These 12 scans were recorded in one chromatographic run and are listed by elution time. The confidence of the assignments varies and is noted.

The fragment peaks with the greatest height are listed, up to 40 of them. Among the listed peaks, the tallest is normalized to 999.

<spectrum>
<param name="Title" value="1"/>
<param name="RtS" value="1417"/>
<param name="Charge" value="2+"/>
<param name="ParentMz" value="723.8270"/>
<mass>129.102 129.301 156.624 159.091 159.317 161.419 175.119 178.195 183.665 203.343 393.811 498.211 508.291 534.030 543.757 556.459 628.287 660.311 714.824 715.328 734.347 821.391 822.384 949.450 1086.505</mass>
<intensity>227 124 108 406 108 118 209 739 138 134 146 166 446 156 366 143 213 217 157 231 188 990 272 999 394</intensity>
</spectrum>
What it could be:
1. SSWHQSSFHSTR (0.90)
Explained peaks: 949.45 y8+ | 821.39 y7+ | 159.09 W immonium | 1086.51 y9+ | 543.76 y9++ | 715.33 parent-H2O++ isotope | 628.29 y10-NH3++ | 175.12 y1+ | 498.21 b4+ | 714.82 parent-H2O++

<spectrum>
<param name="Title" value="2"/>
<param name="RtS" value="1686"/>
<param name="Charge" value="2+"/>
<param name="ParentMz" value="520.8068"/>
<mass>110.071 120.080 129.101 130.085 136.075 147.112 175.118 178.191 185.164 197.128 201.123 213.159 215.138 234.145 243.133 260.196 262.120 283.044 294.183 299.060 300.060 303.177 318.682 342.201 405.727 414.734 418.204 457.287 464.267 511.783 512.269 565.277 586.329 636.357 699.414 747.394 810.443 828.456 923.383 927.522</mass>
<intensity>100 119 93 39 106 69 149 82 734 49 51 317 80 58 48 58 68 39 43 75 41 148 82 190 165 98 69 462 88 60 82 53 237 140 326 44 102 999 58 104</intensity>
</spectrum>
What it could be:
1. LVEIEPGKR (0.99)
Explained peaks: 828.46 y7+ | 185.16 a2+ | 457.29 y4+ | 699.41 y6+ | 213.16 b2+ | 586.33 y5+ | 342.20 b3+ | 405.73 y7-H2O++ | 175.12 y1+ | 927.52 y8+ | 810.44 y7-H2O+ | 414.73 y7++ | 464.27 y8++ | 215.14 internal-EI-CO | 243.13 internal-EI

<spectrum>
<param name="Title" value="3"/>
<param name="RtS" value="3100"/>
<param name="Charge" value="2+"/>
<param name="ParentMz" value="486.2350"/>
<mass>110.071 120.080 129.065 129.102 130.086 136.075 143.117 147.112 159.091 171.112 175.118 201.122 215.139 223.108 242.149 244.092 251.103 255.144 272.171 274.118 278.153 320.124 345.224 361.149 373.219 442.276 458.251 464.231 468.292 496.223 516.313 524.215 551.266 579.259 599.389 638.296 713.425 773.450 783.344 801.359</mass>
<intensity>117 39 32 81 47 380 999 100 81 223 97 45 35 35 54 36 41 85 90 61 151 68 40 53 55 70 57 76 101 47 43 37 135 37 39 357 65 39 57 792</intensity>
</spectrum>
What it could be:
1. AVYSSWMK (0.99)
Explained peaks: 143.12 a2+ | 801.36 y6+ | 136.08 Y immonium | 638.30 y5+ | 171.11 b2+ | 278.15 y2+ | 551.27 y4+ | 147.11 y1+ | 159.09 W immonium | 129.10 y1-H2O+ | 464.23 y3+ | 274.12 internal-SW | 783.34 y6-H2O+ | 361.15 internal-SSW | 130.09 y1-NH3+ | 251.10 internal-YS | 524.22 internal-YSSW | 223.11 internal-YS-CO

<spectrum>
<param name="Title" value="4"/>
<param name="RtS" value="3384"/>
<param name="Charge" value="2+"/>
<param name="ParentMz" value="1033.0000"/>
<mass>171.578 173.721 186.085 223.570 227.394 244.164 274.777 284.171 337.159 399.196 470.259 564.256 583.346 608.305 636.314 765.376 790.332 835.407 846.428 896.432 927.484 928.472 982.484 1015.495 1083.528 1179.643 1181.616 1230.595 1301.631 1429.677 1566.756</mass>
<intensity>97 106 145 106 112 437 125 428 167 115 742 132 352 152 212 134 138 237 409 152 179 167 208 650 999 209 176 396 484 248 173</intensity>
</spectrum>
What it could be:
1. GAVEAAHQAFPGWAGQSPGAR (0.90)
Explained peaks: 1083.53 y11+ | 1301.63 y13+ | 1230.60 y12+ | 1429.68 y14+ | 835.41 b9+ | 636.31 b7+ | 982.48 b10+ | 1566.76 y15+ | 337.16 internal-AHQ

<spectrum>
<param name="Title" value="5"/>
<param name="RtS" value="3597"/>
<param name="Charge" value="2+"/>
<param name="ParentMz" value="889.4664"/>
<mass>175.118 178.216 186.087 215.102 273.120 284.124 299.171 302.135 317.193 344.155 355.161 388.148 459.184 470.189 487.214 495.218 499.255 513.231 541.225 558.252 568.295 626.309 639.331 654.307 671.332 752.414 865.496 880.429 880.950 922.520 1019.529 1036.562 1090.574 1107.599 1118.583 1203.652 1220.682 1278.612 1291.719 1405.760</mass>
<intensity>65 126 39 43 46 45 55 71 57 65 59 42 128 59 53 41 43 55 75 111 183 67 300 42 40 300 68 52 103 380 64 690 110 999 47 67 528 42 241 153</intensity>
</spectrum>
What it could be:
1. VDSANALANGLIAGGHAAR (0.99)
Explained peaks: 1107.60 y12+ | 1036.56 y11+ | 1220.68 y13+ | 922.52 y10+ | 639.33 y7+ | 752.41 y8+ | 1291.72 y14+ | 568.30 y6+ | 1405.76 y15+ | 558.25 b6+ | 1090.57 y12-NH3+ | 880.95 parent-NH3++ | 541.23 b6-NH3+ | 302.14 b3+ | 865.50 y9+ | 1203.65 y13-NH3+ | 175.12 y1+ | 344.16 internal-SANA | 1019.53 y11-NH3+ | 355.16 b4-H2O+ | 470.19 b5-NH3+ | 317.19 y3+ | 299.17 internal-NAL | 487.21 b5+ | 273.12 internal-SAN | 284.12 b3-H2O+ | 215.10 b2+ | 388.15 internal-DSAN | 654.31 b7-NH3+ | 671.33 b7+ | 186.09 internal-AN

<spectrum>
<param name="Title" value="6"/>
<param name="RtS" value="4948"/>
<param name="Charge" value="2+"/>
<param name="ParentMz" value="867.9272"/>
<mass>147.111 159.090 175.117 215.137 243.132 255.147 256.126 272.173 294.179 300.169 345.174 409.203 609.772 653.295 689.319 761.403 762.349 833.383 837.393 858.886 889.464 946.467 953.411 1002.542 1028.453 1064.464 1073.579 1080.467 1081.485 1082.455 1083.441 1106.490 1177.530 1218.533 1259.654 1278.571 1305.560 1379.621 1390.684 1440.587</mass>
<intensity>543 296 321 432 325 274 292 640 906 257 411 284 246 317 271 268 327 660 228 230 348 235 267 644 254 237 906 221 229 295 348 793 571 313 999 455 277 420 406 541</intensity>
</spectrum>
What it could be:
1. EILTTAC[+57.0215]LAAQC[+57.0215]IDR (0.99)
Explained peaks: 1106.49 y9+ | 833.38 y7+ | 1177.53 y10+ | 1278.57 y11+ | 215.14 a2+ | 1379.62 y12+ | 762.35 y6+ | 243.13 b2+ | 175.12 y1+ | 946.47 y8+
Looks chimeric with: TTAAMWALQTVEKER/2 at m/z 867.94, with 345.17 b4+ | 761.40 y6+ | 889.46 y7+ | 1002.54 y8+ | 1073.58 y9+ | 1259.65 y10+

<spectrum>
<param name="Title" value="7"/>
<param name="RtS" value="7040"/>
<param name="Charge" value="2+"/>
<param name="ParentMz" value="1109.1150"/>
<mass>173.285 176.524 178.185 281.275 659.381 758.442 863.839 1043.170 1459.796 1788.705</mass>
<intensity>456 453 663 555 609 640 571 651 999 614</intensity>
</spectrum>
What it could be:
1. VLEFAVVHNYSAVVLGTTAVK (0.60)
Explained peaks: 1459.80 y14+ | 758.44 b7+ | 659.38 b6+

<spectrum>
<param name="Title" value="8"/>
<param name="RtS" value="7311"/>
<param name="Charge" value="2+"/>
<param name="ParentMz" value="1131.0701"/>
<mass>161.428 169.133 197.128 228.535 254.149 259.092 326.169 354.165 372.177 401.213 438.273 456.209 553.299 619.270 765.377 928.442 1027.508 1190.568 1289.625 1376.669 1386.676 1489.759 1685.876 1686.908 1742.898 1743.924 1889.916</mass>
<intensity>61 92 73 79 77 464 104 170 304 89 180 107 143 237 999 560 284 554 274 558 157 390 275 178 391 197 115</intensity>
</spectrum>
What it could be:
1. EEIFGPVLSVYVYPDDKYK (0.99)
Explained peaks: 765.38 y6+ | 928.44 y7+ | 1376.67 y11+ | 1190.57 y9+ | 259.09 b2+ | 1742.90 y15+ | 1489.76 y12+ | 372.18 b3+ | 1027.51 y8+ | 1685.88 y14+ | 1289.63 y10+ | 619.27 internal-PDDKY | 438.27 y3+ | 354.17 b3-H2O+ | 553.30 y4+ | 456.21 internal-PDDK | 169.13 internal-PV-CO | 254.15 internal-GPV | 197.13 internal-PV

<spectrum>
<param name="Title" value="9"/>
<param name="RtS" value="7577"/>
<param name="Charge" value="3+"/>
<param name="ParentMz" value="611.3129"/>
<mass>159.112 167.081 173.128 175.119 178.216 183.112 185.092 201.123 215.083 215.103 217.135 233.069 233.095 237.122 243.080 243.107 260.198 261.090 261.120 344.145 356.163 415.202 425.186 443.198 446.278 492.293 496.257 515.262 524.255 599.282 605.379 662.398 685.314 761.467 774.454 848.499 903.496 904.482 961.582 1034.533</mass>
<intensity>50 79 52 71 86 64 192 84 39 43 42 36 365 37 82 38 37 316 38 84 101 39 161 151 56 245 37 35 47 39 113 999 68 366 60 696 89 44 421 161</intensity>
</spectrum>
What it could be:
1. VDEVNQIMETNLWLK (0.90)
Explained peaks: 1034.53 y8+ | 903.50 y7+ | 344.15 b3+ | 685.31 b6+ | 774.45 y6+ | 446.28 y3+ | 215.10 b2+ | 260.20 y2+
Looks chimeric with: EMLSVGLGFLR/2 at m/z 611.34, with 175.12 y1+ | 261.09 b2+ | 492.29 y4+ | 605.38 y5+ | 662.40 y6+ | 761.47 y7+ | 848.50 y8+ | 961.58 y9+

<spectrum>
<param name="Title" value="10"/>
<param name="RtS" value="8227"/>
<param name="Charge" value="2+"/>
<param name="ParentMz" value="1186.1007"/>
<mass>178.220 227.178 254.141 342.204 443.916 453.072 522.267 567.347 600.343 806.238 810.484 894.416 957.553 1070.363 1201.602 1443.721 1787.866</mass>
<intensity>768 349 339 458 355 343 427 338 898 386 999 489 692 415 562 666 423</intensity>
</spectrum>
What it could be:
1. LLDIESQEELEDFPLPTVQR (0.90)
Explained peaks: 810.48 y7+ | 600.34 y5+ | 957.55 y8+ | 1443.72 y12+ | 1201.60 y10+ | 342.20 b3+ | 1787.87 y15+ | 227.18 b2+

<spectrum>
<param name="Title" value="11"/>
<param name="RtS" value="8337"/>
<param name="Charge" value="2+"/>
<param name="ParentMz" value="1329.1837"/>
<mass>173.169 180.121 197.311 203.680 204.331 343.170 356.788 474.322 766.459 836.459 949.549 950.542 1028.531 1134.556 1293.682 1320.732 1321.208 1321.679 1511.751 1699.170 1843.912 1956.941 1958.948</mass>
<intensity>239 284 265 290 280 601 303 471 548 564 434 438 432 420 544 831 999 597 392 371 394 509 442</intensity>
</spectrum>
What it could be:
1. RGEPPLSVLTQDSMTVEDVETLIK (0.90)
Explained peaks: 343.17 b3+ | 836.46 b8+ | 1293.68 b12+ | 474.32 y4+ | 949.55 b9+ | 1028.53 y9-NH3+ | 1134.56 b21-NH3++ | 1511.75 b14+

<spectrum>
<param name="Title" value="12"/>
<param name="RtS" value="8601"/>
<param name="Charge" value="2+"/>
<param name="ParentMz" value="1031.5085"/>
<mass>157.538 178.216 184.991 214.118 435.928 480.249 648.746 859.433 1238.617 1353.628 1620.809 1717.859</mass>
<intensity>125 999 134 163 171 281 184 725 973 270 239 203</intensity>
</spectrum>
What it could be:
1. VNMPPAVDPAEFFVLMER (0.90)
Explained peaks: 1238.62 y10+ | 859.43 y15++ | 1620.81 y14+ | 1717.86 y15+ | 214.12 b2+

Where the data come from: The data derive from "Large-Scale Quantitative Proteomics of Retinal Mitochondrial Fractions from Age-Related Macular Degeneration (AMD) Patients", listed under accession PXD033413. The sample comes from Homo sapiens. Label-free quantitative proteomics of organelle (mitochondria)-enriched fractions of retinal pigment epithelium from human donor eyes, comparing donors without AMD (Minnesota Grading System stage 1) with donors with early AMD (stage 2). The aim is to find dysregulation of the RPE mitochondrial proteome during the transition from healthy aging to early AMD. Conditions of this sample: material: retinal pigment epithelium, organelle-enriched fraction; clinical group: early AMD (Minnesota Grading System stage 2). Enzyme: trypsin. Instrument = Orbitrap Fusion Lumos.